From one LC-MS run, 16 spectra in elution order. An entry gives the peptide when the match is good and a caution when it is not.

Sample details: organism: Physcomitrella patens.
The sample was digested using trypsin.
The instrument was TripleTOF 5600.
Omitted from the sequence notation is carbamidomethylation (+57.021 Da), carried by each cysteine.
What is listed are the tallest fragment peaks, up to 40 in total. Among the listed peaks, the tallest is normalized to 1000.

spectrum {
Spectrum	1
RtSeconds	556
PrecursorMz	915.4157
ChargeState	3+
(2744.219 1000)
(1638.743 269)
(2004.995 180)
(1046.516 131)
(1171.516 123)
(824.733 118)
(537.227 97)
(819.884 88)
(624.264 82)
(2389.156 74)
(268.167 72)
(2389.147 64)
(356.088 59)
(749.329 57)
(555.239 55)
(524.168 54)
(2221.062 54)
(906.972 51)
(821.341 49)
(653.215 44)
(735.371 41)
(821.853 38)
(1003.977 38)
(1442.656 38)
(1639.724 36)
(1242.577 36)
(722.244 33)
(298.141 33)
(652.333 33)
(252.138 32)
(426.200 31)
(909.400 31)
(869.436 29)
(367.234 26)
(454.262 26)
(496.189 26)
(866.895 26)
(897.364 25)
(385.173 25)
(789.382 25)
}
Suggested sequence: S[Phospho]STPAESPAVVPVAEAPSHTPTSDSDK
Est. probability: 35%
Next best: SST[Phospho]PAESPAVVPVAEAPSHTPTSDSDK 30%; SS[Phospho]TPAESPAVVPVAEAPSHTPTSDSDK 25%
Annotated peaks, assuming the first: y7 = 749.329; y11 = 1171.516; y12 = 1242.577; y14 = 1442.656; y16 = 1638.743; y16^2+ = 819.884; y20 = 2004.995; y21^2+ = 1046.516; y22 = 2221.062; y24 = 2389.156; b3 = 356.088; b5 = 524.168; b6 = 653.215; b5-H3PO4 = 426.200; b6-H3PO4 = 555.239; b7-H2O = 722.244; parent-H2O^3+ = 909.400; parent = 2744.219; internal-PAV = 268.167; internal-PAE = 298.141; internal-PAVV = 367.234; internal-PAES = 385.173

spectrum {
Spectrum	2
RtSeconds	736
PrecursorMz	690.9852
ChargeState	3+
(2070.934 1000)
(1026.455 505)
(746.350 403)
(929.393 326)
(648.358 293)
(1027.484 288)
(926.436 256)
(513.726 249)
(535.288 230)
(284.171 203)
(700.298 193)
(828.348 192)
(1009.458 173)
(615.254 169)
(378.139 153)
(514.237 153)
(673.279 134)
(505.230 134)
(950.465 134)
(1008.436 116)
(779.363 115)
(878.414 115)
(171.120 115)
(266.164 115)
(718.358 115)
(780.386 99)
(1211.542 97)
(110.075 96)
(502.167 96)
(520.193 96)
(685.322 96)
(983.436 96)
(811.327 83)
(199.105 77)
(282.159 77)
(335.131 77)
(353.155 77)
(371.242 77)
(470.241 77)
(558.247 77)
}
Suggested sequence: IPS[Phospho]PSALPTTPTQDDADHK
Est. probability: 95%
Calculated monoisotopic mass: 2069.9307 Da
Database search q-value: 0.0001
Order taken from the database: I1-S3, P4-L7, P8-T10, A16-D17, H18-K19
Annotated peaks: y2 = 284.171; y4 = 470.241; y6 = 700.298; y7 = 828.348; y8 = 929.393; y9 = 1026.455; y9^2+ = 513.726; b3 = 378.139; b7 = 746.350; y7-NH3 = 811.327; y9-H2O = 1008.436; b6-H3PO4 = 535.288; b6-H2O = 615.254; b9-H2O = 926.436; b10-H2O = 1027.484; a7 = 718.358; parent-NH3^3+ = 685.322; parent = 2070.934; internal-PT = 199.105

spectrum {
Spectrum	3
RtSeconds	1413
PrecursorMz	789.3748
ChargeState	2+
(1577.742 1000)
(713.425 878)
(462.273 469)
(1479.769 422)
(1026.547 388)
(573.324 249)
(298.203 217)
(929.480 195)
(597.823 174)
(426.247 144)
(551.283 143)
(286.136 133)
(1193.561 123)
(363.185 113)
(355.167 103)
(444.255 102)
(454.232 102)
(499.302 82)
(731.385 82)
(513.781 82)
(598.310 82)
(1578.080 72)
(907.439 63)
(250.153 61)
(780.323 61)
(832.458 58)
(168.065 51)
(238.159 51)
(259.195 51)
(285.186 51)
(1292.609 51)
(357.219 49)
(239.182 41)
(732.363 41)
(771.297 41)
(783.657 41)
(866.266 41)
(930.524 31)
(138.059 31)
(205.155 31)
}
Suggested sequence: DGIVS[Phospho]PPTSAPISEK
Est. probability: 99%
Calculated monoisotopic mass: 1576.7386 Da
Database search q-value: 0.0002
Order taken from the database: D1-I3, S9-A10, P11-I12, S13-K15
Annotated peaks: y3 = 363.185; y5 = 573.324; y7 = 731.385; y8 = 832.458; y9 = 929.480; y10 = 1026.547; y10^2+ = 513.781; y11 = 1193.561; y12 = 1292.609; b3 = 286.136; y12-H3PO4^2+ = 597.823; b5-H3PO4 = 454.232; b6-H3PO4 = 551.283; b10-H3PO4 = 907.439; parent = 1577.742

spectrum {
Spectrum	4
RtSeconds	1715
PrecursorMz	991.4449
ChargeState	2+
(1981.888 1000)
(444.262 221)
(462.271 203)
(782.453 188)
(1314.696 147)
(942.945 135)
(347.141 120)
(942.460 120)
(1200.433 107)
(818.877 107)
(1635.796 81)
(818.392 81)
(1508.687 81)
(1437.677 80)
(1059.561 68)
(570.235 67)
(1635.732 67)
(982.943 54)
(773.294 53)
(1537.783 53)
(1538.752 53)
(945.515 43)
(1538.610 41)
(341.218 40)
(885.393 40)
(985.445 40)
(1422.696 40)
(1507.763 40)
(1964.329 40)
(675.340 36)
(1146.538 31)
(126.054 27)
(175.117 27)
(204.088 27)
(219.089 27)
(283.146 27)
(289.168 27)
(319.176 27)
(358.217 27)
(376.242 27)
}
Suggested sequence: M[Oxidation]AQPGS[Phospho]PASGGYPQLPTAR
Est. probability: 90%
Calculated monoisotopic mass: 1980.8765 Da
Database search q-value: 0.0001
Order taken from the database: M1-Q3, P4-S6, P7-S9, P13-L15, P16-A18
Annotated peaks: y1 = 175.117; y4 = 444.262; y7 = 782.453; y8 = 945.515; y10 = 1059.561; y13 = 1314.696; y16 = 1635.732; y16^2+ = 818.392; b3 = 347.141; b12 = 1200.433; b15 = 1538.610; y16-H3PO4 = 1537.783; b6-H3PO4 = 570.235; parent-H3PO4^2+ = 942.460; parent-NH3^2+ = 982.943; parent = 1981.888

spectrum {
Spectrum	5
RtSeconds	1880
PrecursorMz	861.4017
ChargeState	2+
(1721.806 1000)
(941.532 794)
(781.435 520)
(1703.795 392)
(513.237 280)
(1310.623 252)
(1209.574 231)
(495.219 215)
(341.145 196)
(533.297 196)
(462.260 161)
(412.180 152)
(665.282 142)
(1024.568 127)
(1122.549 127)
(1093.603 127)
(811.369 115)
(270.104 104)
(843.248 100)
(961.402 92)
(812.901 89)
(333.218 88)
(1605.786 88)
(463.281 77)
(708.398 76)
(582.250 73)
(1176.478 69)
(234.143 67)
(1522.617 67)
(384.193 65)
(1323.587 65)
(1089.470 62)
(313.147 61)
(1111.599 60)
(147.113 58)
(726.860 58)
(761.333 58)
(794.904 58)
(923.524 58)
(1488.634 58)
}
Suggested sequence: [Gln->pyro-Glu]-QGTAATST[Phospho]PPTIAEVSK
Est. probability: 98%
Calculated monoisotopic mass: 1720.7921 Da
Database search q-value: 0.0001
Order taken from the database: Q1-T3, P9-I12
Annotated peaks: y1 = 147.113; y2 = 234.143; y3 = 333.218; y4 = 462.260; y5 = 533.297; y9 = 941.532; y10 = 1122.549; y11 = 1209.574; y12 = 1310.623; y14^2+ = 726.860; b3 = 270.104; b4 = 341.145; b5 = 412.180; b6 = 513.237; b15 = 1488.634; y9-H2O = 923.524; y10-H3PO4 = 1024.568; y11-H3PO4 = 1111.599; b6-H2O = 495.219; b7-H2O = 582.250; parent = 1721.806

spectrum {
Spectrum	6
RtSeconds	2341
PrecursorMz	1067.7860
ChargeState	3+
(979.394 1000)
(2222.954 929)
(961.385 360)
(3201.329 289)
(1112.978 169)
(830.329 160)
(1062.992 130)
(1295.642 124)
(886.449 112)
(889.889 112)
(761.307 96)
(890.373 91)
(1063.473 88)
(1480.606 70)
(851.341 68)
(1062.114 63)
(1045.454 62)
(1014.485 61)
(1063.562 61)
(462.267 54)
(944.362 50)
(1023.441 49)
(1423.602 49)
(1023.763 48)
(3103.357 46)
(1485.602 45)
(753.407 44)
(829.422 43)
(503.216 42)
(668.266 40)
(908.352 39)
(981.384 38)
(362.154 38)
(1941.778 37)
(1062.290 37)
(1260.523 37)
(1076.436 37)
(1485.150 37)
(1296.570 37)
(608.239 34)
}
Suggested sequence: MYQGGAGGEGAPPSYGGSDS[Phospho]PPSGAGPKIEEVD
Est. probability: 80%
Next best: MYQGGAGGEGAPPSYGGS[Phospho]DSPPSGAGPKIEEVD 10%
Annotated peaks, assuming the first: y3 = 362.154; y7 = 829.422; y8 = 886.449; y10 = 1014.485; y13 = 1295.642; y18^2+ = 889.889; y19 = 1941.778; y21^2+ = 1063.473; y22 = 2222.954; b6 = 608.239; b9 = 851.341; b10 = 908.352; b11 = 979.394; b12 = 1076.436; b14 = 1260.523; b15 = 1423.602; b16 = 1480.606; y22-H3PO4^2+ = 1062.992; b11-H2O = 961.385; parent-NH3^3+ = 1062.114; parent = 3201.329

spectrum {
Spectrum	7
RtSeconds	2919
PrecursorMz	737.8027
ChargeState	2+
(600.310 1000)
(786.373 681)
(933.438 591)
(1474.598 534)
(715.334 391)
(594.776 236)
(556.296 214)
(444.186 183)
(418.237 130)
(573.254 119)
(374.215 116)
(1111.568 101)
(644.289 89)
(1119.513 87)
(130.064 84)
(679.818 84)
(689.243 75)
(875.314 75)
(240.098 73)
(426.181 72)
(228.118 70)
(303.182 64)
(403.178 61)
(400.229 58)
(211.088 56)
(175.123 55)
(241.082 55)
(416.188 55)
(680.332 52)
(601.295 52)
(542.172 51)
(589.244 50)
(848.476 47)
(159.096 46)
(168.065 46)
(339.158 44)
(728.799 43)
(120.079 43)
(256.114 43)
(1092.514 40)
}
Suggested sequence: STS[Phospho]WFADPEAQR
Est. probability: 85%
Next best: S[Phospho]TSWFADPEAQR 5%; ST[Phospho]SWFADPEAQR 5%
Calculated monoisotopic mass: 1473.5926 Da
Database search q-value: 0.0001
Order taken from the database: S1-S3, P8-E9, Q11-R12
Annotated peaks, assuming the first: y2 = 303.182; y3 = 374.215; y5 = 600.310; y6 = 715.334; y7 = 786.373; y8 = 933.438; y9 = 1119.513; b4 = 542.172; b5 = 689.243; b7 = 875.314; y10-H3PO4^2+ = 594.776; b4-H3PO4 = 444.186; parent-H2O^2+ = 728.799; parent = 1474.598; F immonium = 120.079

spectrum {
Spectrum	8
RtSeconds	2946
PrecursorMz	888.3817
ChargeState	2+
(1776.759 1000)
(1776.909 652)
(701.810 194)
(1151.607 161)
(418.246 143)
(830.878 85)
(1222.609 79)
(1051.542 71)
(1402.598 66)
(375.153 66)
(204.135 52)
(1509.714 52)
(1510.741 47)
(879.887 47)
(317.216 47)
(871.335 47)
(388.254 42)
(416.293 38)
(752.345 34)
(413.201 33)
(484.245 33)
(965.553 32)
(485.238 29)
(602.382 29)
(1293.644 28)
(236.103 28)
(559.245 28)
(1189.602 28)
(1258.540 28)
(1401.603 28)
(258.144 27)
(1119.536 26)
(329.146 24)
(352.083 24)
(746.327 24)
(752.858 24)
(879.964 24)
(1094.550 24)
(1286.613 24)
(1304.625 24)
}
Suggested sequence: SGETPSS[Phospho]PCTFEVLGK
Est. probability: 80%
Next best: SGETPSSPCT[Phospho]FEVLGK 10%
Annotated peaks, assuming the first: y2 = 204.135; y3 = 317.216; y4 = 416.293; y12 = 1401.603; b4 = 375.153; b6 = 559.245; y10-H3PO4 = 1119.536

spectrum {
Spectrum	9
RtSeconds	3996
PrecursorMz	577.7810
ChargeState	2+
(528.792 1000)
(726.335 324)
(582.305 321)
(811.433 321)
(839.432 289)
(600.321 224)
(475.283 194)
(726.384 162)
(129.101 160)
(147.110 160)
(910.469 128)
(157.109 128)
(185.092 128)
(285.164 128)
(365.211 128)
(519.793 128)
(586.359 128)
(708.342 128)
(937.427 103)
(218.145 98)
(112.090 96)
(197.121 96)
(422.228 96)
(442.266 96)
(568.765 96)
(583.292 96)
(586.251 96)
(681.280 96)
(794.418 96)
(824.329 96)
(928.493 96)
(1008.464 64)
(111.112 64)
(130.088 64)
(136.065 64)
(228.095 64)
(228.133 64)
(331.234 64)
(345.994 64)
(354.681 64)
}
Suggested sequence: RQS[Phospho]LDSGLAK
Est. probability: 90%
Next best: RQSLDS[Phospho]GLAK 5%
Calculated monoisotopic mass: 1153.5493 Da
Order taken from the database: R1-Q2, S3-D5, S6-G7
Annotated peaks, assuming the first: y1 = 147.110; y3 = 331.234; y5 = 475.283; b2 = 285.164; b7 = 824.329; b8 = 937.427; b9 = 1008.464; y1-H2O = 129.101; y1-NH3 = 130.088; b5-H3PO4 = 582.305; b8-H3PO4 = 839.432; b9-H3PO4 = 910.469; parent-H3PO4^2+ = 528.792

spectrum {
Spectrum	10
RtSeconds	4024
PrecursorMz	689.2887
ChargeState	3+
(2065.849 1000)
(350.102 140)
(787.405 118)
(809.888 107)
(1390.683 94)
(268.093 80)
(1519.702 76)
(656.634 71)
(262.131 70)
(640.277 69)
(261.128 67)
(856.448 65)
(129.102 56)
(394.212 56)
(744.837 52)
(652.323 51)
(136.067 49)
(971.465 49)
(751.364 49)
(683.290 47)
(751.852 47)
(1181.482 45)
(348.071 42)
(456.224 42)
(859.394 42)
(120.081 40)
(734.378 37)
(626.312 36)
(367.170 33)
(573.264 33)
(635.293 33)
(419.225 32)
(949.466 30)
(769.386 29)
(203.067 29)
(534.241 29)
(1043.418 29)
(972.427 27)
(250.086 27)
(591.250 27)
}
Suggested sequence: DSM[Oxidation]VESGFKDS[Phospho]PRDSQGK
Est. probability: 90%
Calculated monoisotopic mass: 2064.8460 Da
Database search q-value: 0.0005
Order taken from the database: D1-S2, V4-E5, S6-S11, P12-D14, S15-K18
Annotated peaks: y4 = 419.225; y7 = 787.405; y7^2+ = 394.212; y13^2+ = 744.837; b2 = 203.067; b3 = 350.102; y1-H2O = 129.102; y7-H2O = 769.386; y9-H3PO4 = 971.465; y12-H3PO4^2+ = 652.323; y13-H3PO4 = 1390.683; y14-H3PO4 = 1519.702; y15-H3PO4^2+ = 809.888; b11-H3PO4 = 1181.482; b11-H3PO4^2+ = 591.250; parent-H3PO4^3+ = 656.634; parent-H2O^3+ = 683.290; parent = 2065.849; internal-PRDS = 456.224; F immonium = 120.081

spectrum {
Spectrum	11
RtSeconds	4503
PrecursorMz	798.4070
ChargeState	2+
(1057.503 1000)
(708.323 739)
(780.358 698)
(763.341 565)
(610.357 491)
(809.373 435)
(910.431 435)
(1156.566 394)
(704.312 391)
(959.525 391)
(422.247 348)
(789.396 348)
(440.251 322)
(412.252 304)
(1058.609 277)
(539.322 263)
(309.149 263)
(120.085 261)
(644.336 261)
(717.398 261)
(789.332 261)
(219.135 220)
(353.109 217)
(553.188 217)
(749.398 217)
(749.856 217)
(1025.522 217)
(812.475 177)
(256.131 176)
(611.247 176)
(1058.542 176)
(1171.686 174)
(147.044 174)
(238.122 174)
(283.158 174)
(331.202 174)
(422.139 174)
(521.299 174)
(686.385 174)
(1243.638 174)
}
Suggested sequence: GPTALVFTTPIS[Phospho]PSK
Est. probability: 90%
Next best: GPTALVFTTPISPS[Phospho]K 5%
Calculated monoisotopic mass: 1594.8008 Da
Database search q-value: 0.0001
Order taken from the database: G1-T3, A4-L5, P10-S12, P13-K15
Annotated peaks, assuming the first: y3 = 331.202; y6 = 708.323; y7 = 809.373; y8 = 910.431; y9 = 1057.503; y10 = 1156.566; b3 = 256.131; b5 = 440.251; b6 = 539.322; b7 = 686.385; y6-H3PO4 = 610.357; y9-H3PO4 = 959.525; y10-H3PO4 = 1058.609; y11-H3PO4 = 1171.686; b3-H2O = 238.122; b5-H2O = 422.247; b6-H2O = 521.299; parent-H2O^2+ = 789.396

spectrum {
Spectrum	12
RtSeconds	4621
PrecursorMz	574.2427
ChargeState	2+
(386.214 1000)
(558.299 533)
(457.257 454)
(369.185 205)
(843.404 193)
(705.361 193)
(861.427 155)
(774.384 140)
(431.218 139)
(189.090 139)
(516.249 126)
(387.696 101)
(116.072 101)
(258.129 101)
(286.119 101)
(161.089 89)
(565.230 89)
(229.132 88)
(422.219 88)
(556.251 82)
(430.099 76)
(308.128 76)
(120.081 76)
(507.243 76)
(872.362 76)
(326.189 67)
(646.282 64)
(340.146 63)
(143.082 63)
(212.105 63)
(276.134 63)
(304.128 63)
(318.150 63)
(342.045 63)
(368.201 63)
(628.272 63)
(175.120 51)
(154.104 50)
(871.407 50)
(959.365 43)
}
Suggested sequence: TSSS[Phospho]FTAPGGR
Est. probability: 98%
Calculated monoisotopic mass: 1146.4707 Da
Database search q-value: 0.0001
Order taken from the database: T1-S2, P8-G10
Annotated peaks: y1 = 175.120; y4 = 386.214; y5 = 457.257; y5^2+ = 229.132; y6 = 558.299; y7 = 705.361; y8 = 872.362; b2 = 189.090; y4-NH3 = 369.185; y8-H3PO4 = 774.384; y8-H3PO4^2+ = 387.696; y9-H3PO4 = 861.427; y9-H3PO4^2+ = 431.218; a2 = 161.089; parent-H2O^2+ = 565.230; internal-PGG = 212.105; F immonium = 120.081

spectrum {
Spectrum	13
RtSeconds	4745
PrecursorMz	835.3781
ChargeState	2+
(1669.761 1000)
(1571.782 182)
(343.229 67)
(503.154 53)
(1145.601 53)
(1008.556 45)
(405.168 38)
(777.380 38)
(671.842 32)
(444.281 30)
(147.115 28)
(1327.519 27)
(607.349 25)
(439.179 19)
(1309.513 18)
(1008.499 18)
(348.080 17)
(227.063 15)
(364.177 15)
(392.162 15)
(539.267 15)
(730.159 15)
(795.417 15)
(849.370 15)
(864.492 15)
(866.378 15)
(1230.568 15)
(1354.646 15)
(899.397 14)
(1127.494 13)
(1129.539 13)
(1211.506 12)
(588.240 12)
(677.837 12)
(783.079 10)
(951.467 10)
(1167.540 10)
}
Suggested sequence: TQS[Phospho]GAHGSSAVYTPVK
Est. probability: 75%
Next best: T[Phospho]QSGAHGSSAVYTPVK 15%
Annotated peaks, assuming the first: y1 = 147.115; y3 = 343.229; y4 = 444.281; y5 = 607.349; y8 = 864.492; y10 = 1008.556; y11 = 1145.601; b13 = 1327.519; y14-H3PO4^2+ = 671.842; b10-H3PO4 = 866.378; b13-H2O = 1309.513; parent = 1669.761

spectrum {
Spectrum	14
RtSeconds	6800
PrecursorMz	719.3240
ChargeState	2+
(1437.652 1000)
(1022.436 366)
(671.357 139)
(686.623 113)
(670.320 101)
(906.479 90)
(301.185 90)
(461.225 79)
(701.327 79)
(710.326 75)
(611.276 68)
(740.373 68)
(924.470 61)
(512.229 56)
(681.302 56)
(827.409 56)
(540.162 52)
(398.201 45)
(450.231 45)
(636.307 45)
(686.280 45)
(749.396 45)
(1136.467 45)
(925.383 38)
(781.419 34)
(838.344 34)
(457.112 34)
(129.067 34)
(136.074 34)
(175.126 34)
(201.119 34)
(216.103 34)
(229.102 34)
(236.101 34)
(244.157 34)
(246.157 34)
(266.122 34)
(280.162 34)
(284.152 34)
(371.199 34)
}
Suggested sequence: LSTNPSS[Phospho]PLCGPK
Est. probability: 99%
Calculated monoisotopic mass: 1436.6371 Da
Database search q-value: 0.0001
Order taken from the database: L1-T3, P8-L9, G11-K13
Annotated peaks: y3 = 301.185; y4 = 461.225; y6 = 671.357; y7 = 838.344; y8 = 925.383; y9 = 1022.436; y10 = 1136.467; y7-H3PO4 = 740.373; y8-H3PO4 = 827.409; y9-H3PO4 = 924.470; b4-H2O = 398.201; parent-H2O^2+ = 710.326

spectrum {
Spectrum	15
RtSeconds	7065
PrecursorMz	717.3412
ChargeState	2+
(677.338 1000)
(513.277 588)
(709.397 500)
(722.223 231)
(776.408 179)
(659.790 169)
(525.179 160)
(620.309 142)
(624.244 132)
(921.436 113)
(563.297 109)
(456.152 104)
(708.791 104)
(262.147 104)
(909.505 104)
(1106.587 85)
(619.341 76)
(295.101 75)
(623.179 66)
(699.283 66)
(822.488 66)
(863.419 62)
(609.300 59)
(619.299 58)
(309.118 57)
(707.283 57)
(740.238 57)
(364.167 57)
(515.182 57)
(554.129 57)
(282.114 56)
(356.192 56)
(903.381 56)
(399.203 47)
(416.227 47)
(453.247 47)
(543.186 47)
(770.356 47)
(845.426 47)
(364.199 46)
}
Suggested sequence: TQS[Phospho]GASLPVPPSGR
Est. probability: 65%
Next best: T[Phospho]QSGASLPVPPSGR 15%; anything else 20%
Annotated peaks, assuming the first: y4 = 416.227; y5 = 513.277; y7 = 709.397; y8 = 822.488; y9 = 909.505; b5 = 525.179; y4-NH3 = 399.203; y12-H3PO4 = 1106.587; b7-H2O = 707.283; b9-H2O = 903.381

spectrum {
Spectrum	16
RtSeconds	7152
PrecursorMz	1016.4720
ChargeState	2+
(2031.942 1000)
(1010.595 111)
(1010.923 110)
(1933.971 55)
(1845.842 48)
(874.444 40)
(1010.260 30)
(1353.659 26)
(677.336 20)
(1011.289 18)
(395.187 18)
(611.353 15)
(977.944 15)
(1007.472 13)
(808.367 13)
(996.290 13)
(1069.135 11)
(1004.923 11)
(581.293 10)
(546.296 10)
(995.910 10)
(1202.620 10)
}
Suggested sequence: WNENLKQKY[Phospho]AMEELR
Est. probability: 90%
Calculated monoisotopic mass: 2030.9285 Da
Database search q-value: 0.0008
Order taken from the database: N2-A10, E13-R15
Annotated peaks: y4 = 546.296; y5 = 677.336; y14 = 1845.842; b12^2+ = 808.367; parent-H2O^2+ = 1007.472; parent = 2031.942